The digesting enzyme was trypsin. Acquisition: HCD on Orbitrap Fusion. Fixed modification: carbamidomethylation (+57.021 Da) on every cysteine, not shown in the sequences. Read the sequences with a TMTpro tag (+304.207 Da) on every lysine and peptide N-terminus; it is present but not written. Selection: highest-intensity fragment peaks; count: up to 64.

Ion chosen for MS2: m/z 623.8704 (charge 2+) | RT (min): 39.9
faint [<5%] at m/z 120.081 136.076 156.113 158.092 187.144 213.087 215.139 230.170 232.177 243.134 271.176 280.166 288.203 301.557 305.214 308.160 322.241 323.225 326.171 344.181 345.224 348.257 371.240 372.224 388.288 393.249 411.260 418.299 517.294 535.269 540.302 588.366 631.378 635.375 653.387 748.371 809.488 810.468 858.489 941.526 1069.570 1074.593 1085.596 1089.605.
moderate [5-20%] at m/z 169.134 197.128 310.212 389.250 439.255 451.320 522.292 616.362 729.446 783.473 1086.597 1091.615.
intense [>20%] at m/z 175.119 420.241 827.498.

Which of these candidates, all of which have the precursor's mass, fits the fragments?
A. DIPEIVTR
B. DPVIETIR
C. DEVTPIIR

(B)
b and y ions with a match: 3 for A, 10 for B and 4 for C.

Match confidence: 0.99
Fragment assignments: 158.092 y1-NH3; 169.134 internal PV-CO; 175.119 y1; 187.144 internal TI-CO; 197.128 internal PV; 215.139 internal TI; 243.134 internal IE; 271.176 y2-NH3; 288.203 y2; 305.214 tag ion; 310.212 internal PVI; 326.171 internal IET-H2O; 344.181 internal IET; 371.240 y3-H2O; 372.224 y3-NH3; 389.250 y3; 420.241 b1; 439.255 internal PVIE; 517.294 b2; 540.302 internal PVIET; 588.366 a3; 616.362 b3; 631.378 y5; 653.387 internal PVIETI; 729.446 b4; 809.488 y7-H2O; 810.468 y7-NH3; 827.498 y7; 858.489 b5; 941.526 b6-H2O